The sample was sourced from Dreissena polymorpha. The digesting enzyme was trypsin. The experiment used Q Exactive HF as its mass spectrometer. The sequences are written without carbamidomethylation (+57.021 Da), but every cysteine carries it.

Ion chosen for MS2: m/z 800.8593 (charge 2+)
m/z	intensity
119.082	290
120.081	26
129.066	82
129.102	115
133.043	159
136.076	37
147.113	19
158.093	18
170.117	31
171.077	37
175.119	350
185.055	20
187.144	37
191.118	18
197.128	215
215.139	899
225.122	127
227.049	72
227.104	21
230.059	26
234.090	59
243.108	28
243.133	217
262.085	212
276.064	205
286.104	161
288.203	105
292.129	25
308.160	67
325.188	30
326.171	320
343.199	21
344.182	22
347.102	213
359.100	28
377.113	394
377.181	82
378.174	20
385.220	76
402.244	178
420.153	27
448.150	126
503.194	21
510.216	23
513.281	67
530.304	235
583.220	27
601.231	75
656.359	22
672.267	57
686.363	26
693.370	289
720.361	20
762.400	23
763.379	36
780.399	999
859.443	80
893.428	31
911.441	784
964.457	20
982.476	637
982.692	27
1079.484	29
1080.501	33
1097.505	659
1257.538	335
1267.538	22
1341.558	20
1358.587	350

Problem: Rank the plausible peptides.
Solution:
1. EITCDAMSYQNIR, firm, 99%

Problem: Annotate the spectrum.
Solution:
175.119,y(1) +R
288.203,y(2) +I
402.244,y(3) +N
530.304,y(4) +Q
693.370,y(5) +Y
780.399,y(6) +S
911.441,y(7) +M
982.476,y(8) +A
1097.505,y(9) +D
1257.538,y(10) +C
1358.587,y(11) +T
243.133,b(2) +EI
344.182,b(3) +T
158.093,y(1)-NH3
385.220,y(3)-NH3
513.281,y(4)-NH3
763.379,y(6)-NH3
893.428,y(7)-H2O
1079.484,y(9)-H2O
1341.558,y(11)-NH3
225.122,b(2)-H2O
326.171,b(3)-H2O
601.231,b(5)-H2O
672.267,b(6)-H2O
215.139,a(2)
234.090,internal TC-CO
243.108,internal QN
262.085,internal TC
276.064,internal CD
292.129,internal YQ
347.102,internal CDA
359.100,internal TCD-H2O
377.113,internal TCD
448.150,internal TCDA
133.043,immonium C(cam)
136.076,immonium Y

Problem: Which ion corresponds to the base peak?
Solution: The ion at m/z 780.399 is y(6), corresponding to the last 6 residues (SYQNIR), charge 1+.

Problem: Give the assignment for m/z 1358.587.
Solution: The peak at m/z 1358.587 comes from y(11), that is, the last 11 residues (TCDAMSYQNIR), charge 1+.